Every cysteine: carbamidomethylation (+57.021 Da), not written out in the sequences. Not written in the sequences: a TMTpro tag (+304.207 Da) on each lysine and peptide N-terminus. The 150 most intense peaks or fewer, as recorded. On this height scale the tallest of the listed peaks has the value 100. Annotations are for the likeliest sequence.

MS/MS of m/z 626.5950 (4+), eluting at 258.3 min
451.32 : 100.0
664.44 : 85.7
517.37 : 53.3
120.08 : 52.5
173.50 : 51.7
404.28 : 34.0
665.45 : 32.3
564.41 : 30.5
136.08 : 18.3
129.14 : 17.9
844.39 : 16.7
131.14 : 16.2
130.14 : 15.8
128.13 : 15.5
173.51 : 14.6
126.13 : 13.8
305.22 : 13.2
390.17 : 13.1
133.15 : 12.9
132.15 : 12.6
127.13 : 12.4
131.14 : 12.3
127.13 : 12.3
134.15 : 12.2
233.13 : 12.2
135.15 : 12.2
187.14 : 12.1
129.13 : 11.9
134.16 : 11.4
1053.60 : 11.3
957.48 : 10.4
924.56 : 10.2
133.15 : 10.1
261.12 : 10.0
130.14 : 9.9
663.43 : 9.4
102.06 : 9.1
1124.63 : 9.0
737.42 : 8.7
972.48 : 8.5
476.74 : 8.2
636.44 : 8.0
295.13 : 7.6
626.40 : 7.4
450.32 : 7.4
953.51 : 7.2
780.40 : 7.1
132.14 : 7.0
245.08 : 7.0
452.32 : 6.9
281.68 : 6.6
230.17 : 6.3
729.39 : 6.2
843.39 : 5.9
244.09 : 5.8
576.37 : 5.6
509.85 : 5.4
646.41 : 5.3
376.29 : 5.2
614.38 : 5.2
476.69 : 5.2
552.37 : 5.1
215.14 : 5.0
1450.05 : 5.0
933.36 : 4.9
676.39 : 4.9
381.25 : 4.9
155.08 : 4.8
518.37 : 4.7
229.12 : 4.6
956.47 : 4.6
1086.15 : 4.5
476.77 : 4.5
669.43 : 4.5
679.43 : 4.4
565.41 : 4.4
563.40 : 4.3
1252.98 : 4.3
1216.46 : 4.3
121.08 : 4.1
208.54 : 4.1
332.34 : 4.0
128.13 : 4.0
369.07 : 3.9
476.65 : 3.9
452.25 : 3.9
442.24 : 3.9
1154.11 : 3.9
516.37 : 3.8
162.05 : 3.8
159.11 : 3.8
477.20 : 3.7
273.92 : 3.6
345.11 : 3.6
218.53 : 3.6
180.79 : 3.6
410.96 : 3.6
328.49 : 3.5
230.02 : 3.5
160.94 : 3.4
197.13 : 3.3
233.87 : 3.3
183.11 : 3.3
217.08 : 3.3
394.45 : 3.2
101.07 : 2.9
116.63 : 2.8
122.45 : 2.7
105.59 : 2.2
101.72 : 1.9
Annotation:
y1 +K 451.32
y2 +I 564.41
y3 +T 665.45
b1 +V 404.28
b2 +I 517.37
b3 +F 664.44
b5 +PY 924.56
b6 +E 1053.60
b7 +A 1124.63
a1 376.29
a3 636.44
LT-CO internal 187.14
LT-H2O internal 197.13
LT internal 215.14
DE-CO internal 217.08
PY-CO internal 233.13
DE internal 245.08
PY internal 261.12
NDD internal 345.11
PYE internal 390.17
immonium Q 101.07
immonium E 102.06
immonium F 120.08
immonium Y 136.08
tag ion 305.22
reporter 126.13
reporter 127.13
reporter 127.13
reporter 128.13
reporter 128.13
reporter 129.13
reporter 129.14
reporter 130.14
reporter 130.14
reporter 131.14
reporter 131.14
reporter 132.14
reporter 132.15
reporter 133.15
reporter 133.15
reporter 134.15
reporter 134.16
reporter 135.15
immonium F isotope 121.08
y1 isotope 452.32
b2 isotope 518.37
y2 isotope 565.41
Proposed peptide: VIFPYEAQNDDELTIK
Confidence: high, 99%
Modifications: only the fixed ones
Molecular formula: C102[13C]14H181N21[15N]4O35
Monoisotopic mass: 2502.3503 Da
Precursor mass error: +0.2 ppm
Intensity explained: 67%
Cleavages seen: 9 of 15
Protein: SH3 domain-containing kinase-binding protein 1 (Sh3kbp1, Q8R550)
Measured neutral mass: 2502.351 Da
Order taken from the database: P4-Y5, Q8-L13

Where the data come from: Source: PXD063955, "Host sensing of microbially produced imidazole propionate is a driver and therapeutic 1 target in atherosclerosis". The sample originates from Mus musculus. Proteins were digested with trypsin. Fragmentation by HCD; spectra measured on Orbitrap Fusion.